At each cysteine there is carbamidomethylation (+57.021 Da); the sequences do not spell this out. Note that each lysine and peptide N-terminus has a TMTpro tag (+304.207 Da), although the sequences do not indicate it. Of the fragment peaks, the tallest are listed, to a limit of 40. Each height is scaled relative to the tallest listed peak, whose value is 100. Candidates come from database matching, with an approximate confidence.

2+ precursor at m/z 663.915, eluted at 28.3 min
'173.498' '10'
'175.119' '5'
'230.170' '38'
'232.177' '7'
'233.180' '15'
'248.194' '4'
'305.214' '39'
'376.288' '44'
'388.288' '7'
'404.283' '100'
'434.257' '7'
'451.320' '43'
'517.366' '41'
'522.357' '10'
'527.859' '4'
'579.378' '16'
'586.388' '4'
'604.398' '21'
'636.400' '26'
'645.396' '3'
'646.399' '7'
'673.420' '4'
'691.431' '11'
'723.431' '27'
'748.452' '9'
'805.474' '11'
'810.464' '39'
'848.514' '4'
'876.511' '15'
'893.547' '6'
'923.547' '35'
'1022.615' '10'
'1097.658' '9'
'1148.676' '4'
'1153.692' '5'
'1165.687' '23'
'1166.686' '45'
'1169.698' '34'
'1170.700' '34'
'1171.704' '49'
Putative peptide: VLSSGGAK
How sure: 0.99
Monoisotopic mass: 1325.8164 Da
Backbone bonds with an ion: 7 of 7
Taxon: Rattus norvegicus
Observed mass: 1325.815 Da
Stretches of unproven order: none
Labelled peaks: 305.214: tag ion; 376.288: a1; 404.283: b1; 451.320: y1; 517.366: b2; 522.357: y2; 579.378: y3; 586.388: b3-H2O; 604.398: b3; 636.400: y4; 673.420: b4-H2O; 691.431: b4; 723.431: y5; 748.452: b5; 805.474: b6; 810.464: y6; 848.514: a7; 876.511: b7; 923.547: y7

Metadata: The sample under study is from Rattus norvegicus. The sample: material: whole brain. The digesting enzyme was trypsin. Spectra were recorded on Orbitrap Fusion using HCD fragmentation.